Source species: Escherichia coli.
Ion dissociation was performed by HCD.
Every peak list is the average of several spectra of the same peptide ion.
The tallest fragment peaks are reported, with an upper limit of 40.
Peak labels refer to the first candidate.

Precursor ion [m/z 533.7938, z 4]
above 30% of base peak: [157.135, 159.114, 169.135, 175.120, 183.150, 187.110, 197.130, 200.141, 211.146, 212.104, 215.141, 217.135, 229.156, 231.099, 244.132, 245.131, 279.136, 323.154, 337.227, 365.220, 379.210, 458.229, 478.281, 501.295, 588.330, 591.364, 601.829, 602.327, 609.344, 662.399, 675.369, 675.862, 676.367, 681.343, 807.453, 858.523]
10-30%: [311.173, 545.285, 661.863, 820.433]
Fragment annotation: 602.327 is b11++ isotope; 175.120 is y1; 601.829 is b11++; 245.131 is y2-NH3; 244.132 is y2-H2O; 501.295 is y9++
Likeliest peptide: KTVPMFNEALAELNKIASR (confidence 60%)